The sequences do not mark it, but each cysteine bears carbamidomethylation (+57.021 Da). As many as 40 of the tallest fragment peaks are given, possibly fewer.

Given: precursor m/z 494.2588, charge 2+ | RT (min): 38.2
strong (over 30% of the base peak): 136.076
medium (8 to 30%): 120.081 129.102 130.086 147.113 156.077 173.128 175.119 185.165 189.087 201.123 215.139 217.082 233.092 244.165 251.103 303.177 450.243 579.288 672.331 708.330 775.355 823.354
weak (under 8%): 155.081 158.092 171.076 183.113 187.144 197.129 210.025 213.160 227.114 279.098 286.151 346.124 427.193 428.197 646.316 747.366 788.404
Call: VLEEVDQR
Posterior probability: 0.95
Elemental formula: C41H70N12O16
Theoretical neutral mass: 986.5033 Da
Mass error: -0.2 ppm
Intensity explained: 16%
Protein match: Keratin, type I cytoskeletal 25 (KRT25, Q7Z3Z0)
Species: Homo sapiens
Neutral mass: 986.503 Da
Assignments:
  158.092 y1-NH3
  175.119 y1
  185.165 a2
  213.160 b2
  286.151 y2-NH3
  303.177 y2
  646.316 y5
  775.355 y6

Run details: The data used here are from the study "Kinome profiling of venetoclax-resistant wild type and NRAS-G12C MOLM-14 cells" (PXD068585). The material is from Homo sapiens. Cell lysates (1 mg protein) enriched on multiplexed kinase inhibitor beads, eluted, reduced/alkylated, trypsin digested, C18 desalted; 120-min C18 nanoLC gradient, Orbitrap DDA (HCD, 20 dependent scans). Sample details: strain: MOLM-14; material: cells; genotype: NRAS G12C; extract: multiplexed kinase inhibitor bead enrichment. Digestion was done with trypsin. Instrument: Q Exactive HF, HCD.